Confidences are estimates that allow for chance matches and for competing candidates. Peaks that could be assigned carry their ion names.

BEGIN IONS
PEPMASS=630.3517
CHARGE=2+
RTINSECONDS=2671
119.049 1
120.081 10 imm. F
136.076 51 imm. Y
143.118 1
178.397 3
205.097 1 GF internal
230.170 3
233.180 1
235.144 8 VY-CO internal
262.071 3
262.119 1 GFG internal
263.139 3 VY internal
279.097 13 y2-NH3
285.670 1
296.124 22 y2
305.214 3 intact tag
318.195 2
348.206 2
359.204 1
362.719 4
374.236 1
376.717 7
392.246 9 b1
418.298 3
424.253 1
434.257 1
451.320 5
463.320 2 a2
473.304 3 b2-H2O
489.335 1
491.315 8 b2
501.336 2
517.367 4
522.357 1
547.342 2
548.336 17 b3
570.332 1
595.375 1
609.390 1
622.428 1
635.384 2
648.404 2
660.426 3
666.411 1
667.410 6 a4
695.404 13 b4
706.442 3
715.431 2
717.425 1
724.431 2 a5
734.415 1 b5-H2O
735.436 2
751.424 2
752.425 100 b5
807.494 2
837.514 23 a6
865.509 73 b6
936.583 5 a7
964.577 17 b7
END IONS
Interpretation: (+304.21)-SVGFGLVYN
Confidence in the match: very strong, 99%
Next best: -
Mods: a TMTpro tag on the N-terminus | Formula: C53[13C]7H91N11[15N]2O16 | Monoisotopic mass: 1258.6882 Da | Cleavages seen: 7 of 8 | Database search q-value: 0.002 | Source protein: Small ribosomal subunit protein eS24A (RPS24A, P0CX31) | Residues: 69-77 | Taxon: Saccharomyces cerevisiae | Precursor neutral mass: 1258.689 Da | Order not shown by the fragments: Y8-N9

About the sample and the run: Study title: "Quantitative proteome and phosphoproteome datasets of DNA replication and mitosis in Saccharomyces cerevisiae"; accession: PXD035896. organism=Saccharomyces cerevisiae. Recorded for this sample: strain: W303; material: cells; genotype: wild type; medium: YEPD (yeast extract, peptone, glucose); method: TMT isobaric labelling. Digestion enzyme: trypsin. Method used for fragmentation: HCD.